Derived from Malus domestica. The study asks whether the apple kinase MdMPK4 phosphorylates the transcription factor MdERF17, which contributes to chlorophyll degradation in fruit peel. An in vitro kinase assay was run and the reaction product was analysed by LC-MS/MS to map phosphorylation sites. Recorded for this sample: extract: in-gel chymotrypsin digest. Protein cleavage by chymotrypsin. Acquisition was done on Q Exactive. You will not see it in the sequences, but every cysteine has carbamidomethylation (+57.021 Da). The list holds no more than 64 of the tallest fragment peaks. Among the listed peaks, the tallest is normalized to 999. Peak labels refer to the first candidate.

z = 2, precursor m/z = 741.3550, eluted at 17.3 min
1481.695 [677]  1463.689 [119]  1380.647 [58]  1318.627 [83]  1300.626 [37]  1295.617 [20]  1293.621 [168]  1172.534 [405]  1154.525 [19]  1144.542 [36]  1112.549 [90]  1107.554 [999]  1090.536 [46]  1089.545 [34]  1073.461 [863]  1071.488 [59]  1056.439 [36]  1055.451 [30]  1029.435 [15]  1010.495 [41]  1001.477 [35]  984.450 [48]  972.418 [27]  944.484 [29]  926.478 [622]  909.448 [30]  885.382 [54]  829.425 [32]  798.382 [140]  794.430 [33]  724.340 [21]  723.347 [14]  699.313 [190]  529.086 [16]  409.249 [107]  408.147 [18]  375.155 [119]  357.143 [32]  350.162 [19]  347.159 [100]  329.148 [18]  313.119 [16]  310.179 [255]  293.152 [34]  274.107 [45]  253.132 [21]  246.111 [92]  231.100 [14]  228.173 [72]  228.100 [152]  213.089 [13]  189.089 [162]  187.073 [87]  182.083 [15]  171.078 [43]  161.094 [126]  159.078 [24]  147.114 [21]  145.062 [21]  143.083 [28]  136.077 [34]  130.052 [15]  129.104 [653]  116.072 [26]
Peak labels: y1 at 182.083; y2 at 310.179; y3 at 409.249; y6 at 794.430; y8 at 1010.495; y9 at 1107.554; y11 at 1293.621; y12 at 1380.647; b2 at 189.089; b3 at 246.111; b4 at 375.155; b10 at 1073.461; b11 at 1172.534; b12 at 1300.626; y2-NH3 at 293.152; y9-H2O at 1089.545; y9-NH3 at 1090.536; b2-H2O at 171.078; b3-H2O at 228.100; b4-H2O at 357.143; b10-H2O at 1055.451; b10-NH3 at 1056.439; b11-H2O at 1154.525; a2 at 161.094; a4 at 347.159; a11 at 1144.542; precursor at 1481.695; int(SG) at 145.062; int(GE-CO) at 159.078; int(GE) at 187.073; int(VK) at 228.173; int(SGE) at 274.107; int(NDV) at 329.148; int(PSERND) at 699.313; imm. Y at 136.077
Candidate: TSGEPSERNDVKY (firm)
Molecular formula: C61H96N18O25 | Precursor mass error: +10.8 ppm | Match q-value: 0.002 | Observed mass: 1480.695 Da | Order not shown by the fragments: S6-E7, R8-D10